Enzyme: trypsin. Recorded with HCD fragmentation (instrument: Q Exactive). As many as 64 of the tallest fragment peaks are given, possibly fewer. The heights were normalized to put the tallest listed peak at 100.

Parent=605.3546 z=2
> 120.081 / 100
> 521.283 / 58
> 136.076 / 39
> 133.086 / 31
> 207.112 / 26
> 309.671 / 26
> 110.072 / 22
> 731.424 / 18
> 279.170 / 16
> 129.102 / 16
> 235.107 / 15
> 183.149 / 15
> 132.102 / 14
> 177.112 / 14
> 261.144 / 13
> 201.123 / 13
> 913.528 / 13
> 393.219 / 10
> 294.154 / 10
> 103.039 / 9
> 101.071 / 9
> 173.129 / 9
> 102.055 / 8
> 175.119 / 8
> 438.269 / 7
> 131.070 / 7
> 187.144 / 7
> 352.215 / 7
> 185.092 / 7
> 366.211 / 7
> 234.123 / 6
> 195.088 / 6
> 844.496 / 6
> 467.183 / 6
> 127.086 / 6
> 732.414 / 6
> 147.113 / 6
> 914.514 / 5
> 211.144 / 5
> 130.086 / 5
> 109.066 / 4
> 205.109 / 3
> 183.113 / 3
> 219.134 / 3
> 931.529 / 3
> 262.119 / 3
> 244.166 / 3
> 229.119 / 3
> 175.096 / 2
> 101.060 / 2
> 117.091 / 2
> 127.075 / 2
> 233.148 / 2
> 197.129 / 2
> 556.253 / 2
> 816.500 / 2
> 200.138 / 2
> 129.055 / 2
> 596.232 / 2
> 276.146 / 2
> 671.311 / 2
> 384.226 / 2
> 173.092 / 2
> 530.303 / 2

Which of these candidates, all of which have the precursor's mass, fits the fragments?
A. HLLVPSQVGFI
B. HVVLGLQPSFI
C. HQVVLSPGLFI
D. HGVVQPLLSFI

Best fit: D

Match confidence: 0.99
Peaks accounted for:
132.102 y1 +I
279.170 y2 +F
195.088 b2 +HG
294.154 b3 +V
393.219 b4 +V
521.283 b5 +Q
261.144 b5^2+
309.671 b6^2+ +P
731.424 b7 +L
366.211 b7^2+
844.496 b8 +L
931.529 b9 +S
276.146 b3-H2O
913.528 b9-H2O
914.514 b9-NH3
173.129 internal LS-CO
183.113 internal LS-H2O
183.149 internal PL-CO
201.123 internal LS
207.112 internal SF-CO
211.144 internal PL
235.107 internal SF
384.226 internal GVVQ
438.269 internal VQPL
101.071 imm Q
110.072 imm H
120.081 imm F